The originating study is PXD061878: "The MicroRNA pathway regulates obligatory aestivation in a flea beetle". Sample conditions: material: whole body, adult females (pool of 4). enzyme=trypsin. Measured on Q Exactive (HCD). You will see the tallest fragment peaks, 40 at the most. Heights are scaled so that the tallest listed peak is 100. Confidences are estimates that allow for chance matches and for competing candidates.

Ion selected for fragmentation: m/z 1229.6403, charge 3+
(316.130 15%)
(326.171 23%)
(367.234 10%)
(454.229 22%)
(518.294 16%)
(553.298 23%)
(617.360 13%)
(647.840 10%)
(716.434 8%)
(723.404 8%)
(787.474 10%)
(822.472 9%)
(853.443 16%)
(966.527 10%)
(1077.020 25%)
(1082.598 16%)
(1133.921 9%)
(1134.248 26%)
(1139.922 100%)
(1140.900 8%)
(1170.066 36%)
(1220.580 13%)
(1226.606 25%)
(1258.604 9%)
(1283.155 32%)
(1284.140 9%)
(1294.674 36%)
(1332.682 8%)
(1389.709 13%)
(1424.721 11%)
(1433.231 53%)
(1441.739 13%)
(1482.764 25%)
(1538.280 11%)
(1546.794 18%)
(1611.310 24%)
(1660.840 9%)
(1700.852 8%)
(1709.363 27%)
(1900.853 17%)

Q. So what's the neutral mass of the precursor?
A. A neutral mass of 3685.899 Da follows from (m/z − 1.00728) × 3.

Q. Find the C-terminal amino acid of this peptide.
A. Lysine (K)

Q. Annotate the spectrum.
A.
- int PVE, 326.17
- b4, 367.23
- int PVEQ, 454.23
- y5, 518.29
- int PVEQV, 553.30
- y6, 617.36
- y13^2, 647.84
- y7, 716.43
- b7, 723.40
- y8, 787.47
- b8, 822.47
- y21^2, 1077.02
- y11, 1082.60
- y22^2, 1170.07
- y23^2, 1226.61
- y24^2, 1283.16
- y13, 1294.67
- y25^2, 1332.68
- y26^2, 1389.71
- y14-17, 1424.72
- y27^2, 1433.23
- y14, 1441.74
- y28^2, 1482.76
- y29-17^2, 1538.28
- y29^2, 1546.79
- y30^2, 1611.31
- y31^2, 1660.84
- y32-17^2, 1700.85
- y32^2, 1709.36

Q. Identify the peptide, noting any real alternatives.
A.
#1 IGVPVEQVSNVIIWGNHSSTQFPDASHAVVNLSGK (confidence 99%)

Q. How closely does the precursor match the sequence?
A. The expected m/z is 1229.6357, making the error +3.7 ppm.

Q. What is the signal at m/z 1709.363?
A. The peak at m/z 1709.363 belongs to y32^2, i.e. the last 32 residues (PVEQVSNVIIWGNHSSTQFPDASHAVVNLSGK), charge 2+.

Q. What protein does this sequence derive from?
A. Malate dehydrogenase (PSYICH_LOCUS7078, A0A9P0GDA6), residues 171 to 205.